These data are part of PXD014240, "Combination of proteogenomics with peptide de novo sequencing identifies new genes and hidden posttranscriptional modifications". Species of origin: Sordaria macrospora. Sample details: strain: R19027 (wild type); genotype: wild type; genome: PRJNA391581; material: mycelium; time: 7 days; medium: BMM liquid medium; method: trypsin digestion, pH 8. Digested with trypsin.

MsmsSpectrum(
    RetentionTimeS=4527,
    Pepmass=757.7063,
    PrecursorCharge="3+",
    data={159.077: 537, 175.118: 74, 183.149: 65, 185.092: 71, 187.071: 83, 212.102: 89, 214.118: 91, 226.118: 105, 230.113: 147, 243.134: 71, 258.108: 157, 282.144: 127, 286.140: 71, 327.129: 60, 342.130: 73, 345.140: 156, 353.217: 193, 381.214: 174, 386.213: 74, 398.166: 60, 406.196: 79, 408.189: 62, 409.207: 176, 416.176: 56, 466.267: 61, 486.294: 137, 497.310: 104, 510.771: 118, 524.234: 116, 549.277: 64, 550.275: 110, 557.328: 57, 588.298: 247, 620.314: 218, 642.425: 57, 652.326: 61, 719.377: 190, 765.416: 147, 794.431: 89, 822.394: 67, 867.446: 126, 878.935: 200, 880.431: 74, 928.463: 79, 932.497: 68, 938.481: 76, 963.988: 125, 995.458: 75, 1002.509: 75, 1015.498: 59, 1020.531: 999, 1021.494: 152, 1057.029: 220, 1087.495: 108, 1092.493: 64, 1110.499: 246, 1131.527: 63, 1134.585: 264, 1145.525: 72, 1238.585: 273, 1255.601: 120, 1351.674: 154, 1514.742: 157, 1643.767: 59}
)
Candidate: SAADAVLEYLKDDDLKDFDK, 99%
Mass error: +0.7 ppm | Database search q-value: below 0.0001 | Order taken from the database: S1-A2, F18-K20
Ions assigned: b(2) (159.08) | y(10) (1238.59) | y(9) (1110.50) | y(18)^2 (1057.03) | y(14)^2 (878.94) | y(3) (409.21) | internal AAD (258.11) | y(12) (1514.74) | b(4) (345.14) | y(11) (1351.67) | y(17)^2 (1021.49) | y(6) (765.42) | b(3) (230.11) | y(16)^2 (963.99) | y(4) (524.23) | b(3)-18 (212.10) | internal AD (187.07) | y(15)^2 (928.46) | internal LEY (406.20) | y(8) (995.46) | y(7) (880.43) | internal LE (243.13) | internal DAV (286.14) | y(13)^2 (822.39) | y(9)-18 (1092.49) | y(5) (652.33) | b(4)-18 (327.13) | b(5)-18 (398.17) | b(10)-18 (1015.50) | y(13) (1643.77) | b(5) (416.18)